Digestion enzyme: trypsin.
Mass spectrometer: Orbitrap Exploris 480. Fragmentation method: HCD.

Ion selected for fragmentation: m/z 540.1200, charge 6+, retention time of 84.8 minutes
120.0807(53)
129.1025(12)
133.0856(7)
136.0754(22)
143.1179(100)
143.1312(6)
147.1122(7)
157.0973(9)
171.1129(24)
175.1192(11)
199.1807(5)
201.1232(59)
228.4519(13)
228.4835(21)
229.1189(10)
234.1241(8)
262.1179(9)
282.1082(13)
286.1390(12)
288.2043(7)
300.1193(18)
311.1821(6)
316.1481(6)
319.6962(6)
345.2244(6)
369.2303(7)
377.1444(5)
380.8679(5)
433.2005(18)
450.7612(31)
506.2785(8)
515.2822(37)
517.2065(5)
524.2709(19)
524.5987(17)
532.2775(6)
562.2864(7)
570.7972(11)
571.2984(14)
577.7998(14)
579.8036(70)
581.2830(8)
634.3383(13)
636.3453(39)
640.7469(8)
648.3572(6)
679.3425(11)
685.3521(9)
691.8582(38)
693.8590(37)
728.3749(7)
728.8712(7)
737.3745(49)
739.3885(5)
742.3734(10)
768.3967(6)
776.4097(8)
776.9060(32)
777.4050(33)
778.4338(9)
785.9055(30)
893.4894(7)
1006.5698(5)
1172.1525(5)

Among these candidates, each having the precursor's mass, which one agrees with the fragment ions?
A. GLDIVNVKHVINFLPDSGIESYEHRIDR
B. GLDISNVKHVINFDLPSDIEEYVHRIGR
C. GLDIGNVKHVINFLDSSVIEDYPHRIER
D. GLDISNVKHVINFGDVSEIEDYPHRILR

Candidate B.

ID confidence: very strong
Assigned peaks:
120.0807,imm F
136.0754,imm Y
143.1179,a2
171.1129,b2
175.1192,y1
201.1232,int IS
229.1189,int LD
234.1241,int NF-28
262.1179,int NF
282.1082,int PSD-18
286.1390,b3
300.1193,int PSD
311.1821,y5-17(2+)
316.1481,int DIS
319.6962,y5(2+)
345.2244,y3
369.2303,y6(2+)
377.1444,int NFD
450.7612,y7(2+)
506.2785,y8-18(2+)
515.2822,y8(2+)
524.2709,y13(3+)
570.7972,y9-18(2+)
571.2984,y9-18(2+) isotope
579.8036,y9(2+)
636.3453,y10(2+)
685.3521,y11-17(2+)
693.8590,y11(2+)
728.3749,y12-18(2+)
728.8712,y12-18(2+) isotope
737.3745,y12(2+)
768.3967,b14-17(2+)
776.9060,b14(2+)
777.4050,b14(2+) isotope
785.9055,y13(2+)